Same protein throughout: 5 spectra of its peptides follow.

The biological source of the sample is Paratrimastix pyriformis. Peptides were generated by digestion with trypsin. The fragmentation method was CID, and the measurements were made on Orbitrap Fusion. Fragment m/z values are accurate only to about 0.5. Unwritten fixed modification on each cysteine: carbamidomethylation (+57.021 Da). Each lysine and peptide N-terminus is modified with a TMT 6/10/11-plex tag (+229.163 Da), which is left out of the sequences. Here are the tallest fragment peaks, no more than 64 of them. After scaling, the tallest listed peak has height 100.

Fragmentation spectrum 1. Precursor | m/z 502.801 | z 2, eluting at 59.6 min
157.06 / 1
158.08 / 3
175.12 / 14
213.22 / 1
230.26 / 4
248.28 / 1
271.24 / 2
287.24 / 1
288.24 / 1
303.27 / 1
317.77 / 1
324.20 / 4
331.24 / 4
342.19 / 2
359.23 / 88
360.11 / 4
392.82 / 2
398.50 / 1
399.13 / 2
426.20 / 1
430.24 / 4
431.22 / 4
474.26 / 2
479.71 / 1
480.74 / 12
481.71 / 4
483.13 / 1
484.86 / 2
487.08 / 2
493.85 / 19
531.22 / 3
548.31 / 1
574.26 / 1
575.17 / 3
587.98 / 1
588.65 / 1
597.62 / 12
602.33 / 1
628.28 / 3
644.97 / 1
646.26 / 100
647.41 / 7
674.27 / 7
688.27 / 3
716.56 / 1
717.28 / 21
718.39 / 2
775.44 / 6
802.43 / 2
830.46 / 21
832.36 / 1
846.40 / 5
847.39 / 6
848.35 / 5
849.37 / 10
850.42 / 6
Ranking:
1. TVTDALR, probability 0.99
Peaks accounted for: [(646.26, "b4"), (359.23, "y3"), (717.28, "b5"), (830.46, "b6"), (493.85, "p-H2O²⁺"), (175.12, "y1"), (674.27, "y6"), (647.41, "b4+i"), (331.24, "b1"), (360.11, "y3+i"), (430.24, "b2"), (575.17, "y5"), (628.28, "b4-H2O"), (158.08, "y1-NH3"), (531.22, "b3"), (271.24, "y2-NH3"), (802.43, "a6"), (718.39, "b5+i")]

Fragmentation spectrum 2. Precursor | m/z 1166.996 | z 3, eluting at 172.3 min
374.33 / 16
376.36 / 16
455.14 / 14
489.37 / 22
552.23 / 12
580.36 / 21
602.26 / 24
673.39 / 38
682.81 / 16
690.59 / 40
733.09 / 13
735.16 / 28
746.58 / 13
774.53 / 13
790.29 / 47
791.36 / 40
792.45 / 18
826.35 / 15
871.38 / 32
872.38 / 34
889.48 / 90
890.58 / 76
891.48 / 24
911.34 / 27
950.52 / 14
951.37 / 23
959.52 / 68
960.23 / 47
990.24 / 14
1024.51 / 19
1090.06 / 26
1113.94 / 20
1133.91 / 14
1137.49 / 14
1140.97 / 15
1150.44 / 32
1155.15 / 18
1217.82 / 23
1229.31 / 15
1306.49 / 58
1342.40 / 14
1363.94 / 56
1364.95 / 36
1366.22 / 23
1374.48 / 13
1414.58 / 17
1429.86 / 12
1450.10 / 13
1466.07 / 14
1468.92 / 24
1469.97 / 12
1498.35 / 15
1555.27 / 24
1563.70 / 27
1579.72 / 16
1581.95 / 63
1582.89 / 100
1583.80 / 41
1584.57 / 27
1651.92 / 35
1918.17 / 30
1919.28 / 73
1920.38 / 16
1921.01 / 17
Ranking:
1. SGAMLTVPFTYALPGLADTPLELHTALLK, probability 0.99
Peaks accounted for: [(889.48, "b7"), (959.52, "y16²⁺"), (1581.95, "b13"), (1363.94, "y10"), (790.29, "b6"), (673.39, "y4"), (1364.95, "y10+i"), (1918.17, "y16"), (911.34, "y15²⁺ or y6"), (1563.70, "y27²⁺ or b13-H2O"), (1468.92, "b12"), (602.26, "y3"), (489.37, "y2"), (1024.51, "y7"), (376.36, "y1"), (374.33, "b2"), (1579.72, "y12"), (1229.31, "b22-H2O²⁺"), (950.52, "y16-H2O²⁺"), (774.53, "y5"), (733.09, "y11²⁺"), (1469.97, "b12+i")]

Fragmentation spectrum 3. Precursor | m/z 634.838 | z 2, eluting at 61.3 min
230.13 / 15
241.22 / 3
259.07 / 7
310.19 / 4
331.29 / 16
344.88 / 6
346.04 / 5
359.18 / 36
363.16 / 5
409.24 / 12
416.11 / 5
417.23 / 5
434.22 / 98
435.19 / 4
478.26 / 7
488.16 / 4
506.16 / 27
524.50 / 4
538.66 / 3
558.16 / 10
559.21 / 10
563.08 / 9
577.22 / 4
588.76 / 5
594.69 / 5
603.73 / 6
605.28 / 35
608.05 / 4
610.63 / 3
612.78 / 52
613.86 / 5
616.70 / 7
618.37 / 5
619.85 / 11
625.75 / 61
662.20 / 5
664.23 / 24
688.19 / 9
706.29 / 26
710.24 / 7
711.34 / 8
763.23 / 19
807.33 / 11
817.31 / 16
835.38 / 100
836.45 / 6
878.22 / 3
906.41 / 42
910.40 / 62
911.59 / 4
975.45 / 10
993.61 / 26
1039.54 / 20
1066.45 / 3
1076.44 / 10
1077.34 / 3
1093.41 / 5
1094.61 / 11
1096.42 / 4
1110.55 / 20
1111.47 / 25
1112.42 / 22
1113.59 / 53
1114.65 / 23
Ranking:
1. EFVTEASTR, probability 0.99
Peaks accounted for: [(835.38, "b5"), (434.22, "y4"), (910.40, "y8"), (625.75, "p-H2O²⁺"), (906.41, "b6"), (359.18, "b1"), (605.28, "b3"), (506.16, "b2"), (706.29, "b4"), (664.23, "y6"), (763.23, "y7"), (817.31, "b5-H2O"), (331.29, "a1"), (1094.61, "b8"), (1076.44, "b8-H2O"), (975.45, "b7-H2O"), (563.08, "y5"), (478.26, "a2"), (259.07, "y2-NH3"), (836.45, "b5+i"), (417.23, "y4-NH3"), (363.16, "y3"), (416.11, "y4-H2O"), (911.59, "y8+i"), (488.16, "b2-H2O"), (435.19, "y4+i"), (577.22, "a3"), (1077.34, "b8-H2O+i")]

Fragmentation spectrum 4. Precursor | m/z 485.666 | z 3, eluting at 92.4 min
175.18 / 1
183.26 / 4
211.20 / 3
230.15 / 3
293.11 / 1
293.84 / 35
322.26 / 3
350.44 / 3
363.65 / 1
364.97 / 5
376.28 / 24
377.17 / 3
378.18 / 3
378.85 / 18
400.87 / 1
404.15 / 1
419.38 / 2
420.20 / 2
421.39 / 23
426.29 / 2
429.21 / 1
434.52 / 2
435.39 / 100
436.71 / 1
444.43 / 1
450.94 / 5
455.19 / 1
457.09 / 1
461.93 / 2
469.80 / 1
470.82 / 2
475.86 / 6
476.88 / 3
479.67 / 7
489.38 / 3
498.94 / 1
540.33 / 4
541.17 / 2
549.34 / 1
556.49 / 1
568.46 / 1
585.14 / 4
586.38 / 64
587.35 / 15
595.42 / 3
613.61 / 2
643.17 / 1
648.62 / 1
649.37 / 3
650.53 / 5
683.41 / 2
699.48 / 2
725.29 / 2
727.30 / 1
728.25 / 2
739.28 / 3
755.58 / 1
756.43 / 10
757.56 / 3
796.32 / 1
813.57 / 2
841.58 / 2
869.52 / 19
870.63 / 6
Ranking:
1. RGISLIPLK, probability 0.99
Peaks accounted for: [(435.39, "b6²⁺"), (586.38, "y3"), (293.84, "y3²⁺"), (376.28, "y1"), (869.52, "b6"), (378.85, "b5²⁺"), (587.35, "y3+i"), (756.43, "b5"), (479.67, "p-H2O³⁺"), (870.63, "b6+i"), (540.33, "b8²⁺"), (377.17, "y1+i"), (489.38, "y2"), (350.44, "y4²⁺"), (322.26, "b4²⁺"), (757.56, "b5+i")]

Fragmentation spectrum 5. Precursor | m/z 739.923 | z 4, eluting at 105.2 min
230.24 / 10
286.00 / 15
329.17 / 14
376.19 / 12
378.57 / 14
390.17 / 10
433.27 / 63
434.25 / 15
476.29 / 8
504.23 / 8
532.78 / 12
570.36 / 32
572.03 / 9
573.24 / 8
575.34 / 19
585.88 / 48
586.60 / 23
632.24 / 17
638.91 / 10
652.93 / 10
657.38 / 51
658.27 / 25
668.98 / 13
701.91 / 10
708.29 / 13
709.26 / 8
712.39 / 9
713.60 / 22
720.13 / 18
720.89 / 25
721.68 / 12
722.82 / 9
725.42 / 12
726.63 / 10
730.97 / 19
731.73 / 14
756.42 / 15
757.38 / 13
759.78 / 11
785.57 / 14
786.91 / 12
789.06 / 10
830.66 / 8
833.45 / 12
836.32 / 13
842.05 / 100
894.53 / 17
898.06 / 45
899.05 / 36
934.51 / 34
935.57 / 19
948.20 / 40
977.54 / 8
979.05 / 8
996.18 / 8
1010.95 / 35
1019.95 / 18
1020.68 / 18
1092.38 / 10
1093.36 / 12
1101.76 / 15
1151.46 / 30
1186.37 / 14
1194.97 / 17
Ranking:
1. ELNLNKPGDEILVGSYVSHGK, probability 0.99
Peaks accounted for: [(433.27, "y2"), (657.38, "y4"), (585.88, "b6²⁺"), (898.06, "b12²⁺"), (570.36, "y3"), (658.27, "y4+i"), (434.25, "y2+i"), (756.42, "y5"), (329.17, "y4²⁺"), (1186.37, "y18²⁺"), (376.19, "y1"), (504.23, "y7²⁺")]

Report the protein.
Xanthine dehydrogenase (PAPYR_7178, A0ABQ8UI25).

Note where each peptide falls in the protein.
TVTDALR (154-160), EFVTEASTR (161-169), ELNLNKPGDEILVGSYVSHGK (912-932), RGISLIPLK (969-977), SGAMLTVPFTYALPGLADTPLELHTALLK (1190-1218).

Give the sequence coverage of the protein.
Sequence coverage is 6% (75 of 1290 residues).